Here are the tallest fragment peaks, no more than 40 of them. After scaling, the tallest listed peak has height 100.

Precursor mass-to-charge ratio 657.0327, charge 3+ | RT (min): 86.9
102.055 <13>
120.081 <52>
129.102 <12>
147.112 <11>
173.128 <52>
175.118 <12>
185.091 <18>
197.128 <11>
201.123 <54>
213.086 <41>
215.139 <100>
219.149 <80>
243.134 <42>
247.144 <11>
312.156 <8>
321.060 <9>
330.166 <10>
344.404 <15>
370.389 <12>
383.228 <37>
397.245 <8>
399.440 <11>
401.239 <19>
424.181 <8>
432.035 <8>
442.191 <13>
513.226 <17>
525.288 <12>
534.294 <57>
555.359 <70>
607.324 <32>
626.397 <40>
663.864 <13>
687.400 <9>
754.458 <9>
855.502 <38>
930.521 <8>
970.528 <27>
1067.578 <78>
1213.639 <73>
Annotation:
- 147.112: y1
- 687.400: y7
- 930.521: y9
- 1213.639: y12
- 607.324: y12 2+
- 663.864: y13 2+
- 243.134: b2
- 330.166: b3
- 129.102: y1-H2O
- 312.156: b3-H2O
- 215.139: a2
- 383.228: int PVSV
- 401.239: int SITV
- 102.055: imm(E)
Top candidate: LESITVLPADDKGPVSVTK
Probability: 90%
Formula: C87H149N21O30
Monoisotopic mass: 1968.0779 Da
Cleavages seen: 7 of 18
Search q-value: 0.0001
Source protein: Valine--tRNA ligase (valS, Q8XCB3)
Position in protein: 850-868
Measured neutral mass: 1968.076 Da
Likely also present: FVPDTQAPLGIR, 2+, precursor 657.37. Ions: y1 175.118, b2 247.144, y5 555.359, y6 626.397, y7 754.458, y8 855.502, y9 970.528, y10 1067.578

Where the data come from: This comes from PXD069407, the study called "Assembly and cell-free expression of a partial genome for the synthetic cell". A multicistronic plasmid carrying several genes relevant to a synthetic cell, forming a partial minimal genome, was expressed in the recombinant PURE cell-free system. Sample conditions: material: cell-free expression reaction (PURE system); time: 16 h at 37 °C; extract: tryptic digest. The enzyme used for digestion was trypsin. The instrument was Q Exactive.